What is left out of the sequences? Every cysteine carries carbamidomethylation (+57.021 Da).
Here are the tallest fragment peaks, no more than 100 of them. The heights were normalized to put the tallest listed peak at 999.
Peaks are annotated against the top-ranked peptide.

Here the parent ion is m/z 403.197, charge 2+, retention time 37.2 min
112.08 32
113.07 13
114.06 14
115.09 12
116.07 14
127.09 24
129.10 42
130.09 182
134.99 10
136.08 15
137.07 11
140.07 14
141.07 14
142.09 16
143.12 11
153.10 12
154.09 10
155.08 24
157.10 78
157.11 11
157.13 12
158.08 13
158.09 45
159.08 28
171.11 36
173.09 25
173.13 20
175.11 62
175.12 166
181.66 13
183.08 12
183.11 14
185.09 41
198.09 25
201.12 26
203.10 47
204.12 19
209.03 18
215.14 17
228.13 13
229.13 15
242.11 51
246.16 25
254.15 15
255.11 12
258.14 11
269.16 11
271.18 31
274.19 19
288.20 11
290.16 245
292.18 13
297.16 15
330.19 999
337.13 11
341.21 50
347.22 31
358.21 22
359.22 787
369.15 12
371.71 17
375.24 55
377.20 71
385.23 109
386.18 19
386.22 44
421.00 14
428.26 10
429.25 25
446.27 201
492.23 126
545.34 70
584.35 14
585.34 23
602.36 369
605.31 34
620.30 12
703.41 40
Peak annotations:
mz,ion
175.12,y1 +R
246.16,y2 +A
377.20,y3 +M
492.23,y4 +D
605.31,y5 +I
157.11,y1-H2O
158.09,y1-NH3
229.13,y2-NH3
183.08,b2-H2O
173.09,a2
Interpretation: EAIDMAR
Match probability: 90%
Other candidates: none found
PTMs: none | Chemical formula: C32H56N10O12S | Monoisotopic mass: 804.3800 Da | Intensity explained: 11% | Bonds covered: 5 of 6 | Species: Mycobacterium tuberculosis | Observed mass: 804.379 Da | Order not fixed by the main ion series: E1-A2
Further peaks fit a co-eluting peptide: TTGVASLR, charge 2, m/z 402.73; its peaks: b2 203.10, y2 288.20, y3 375.24, y4 446.27, y5 545.34, y6 602.36, y7 703.41

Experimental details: The sample analysed here came from Mycobacterium tuberculosis H37Rv. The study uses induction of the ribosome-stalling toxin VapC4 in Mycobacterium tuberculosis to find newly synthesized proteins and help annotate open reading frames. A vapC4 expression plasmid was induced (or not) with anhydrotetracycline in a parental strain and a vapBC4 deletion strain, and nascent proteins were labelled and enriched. The digestion used trypsin. Spectra were acquired on Orbitrap Eclipse.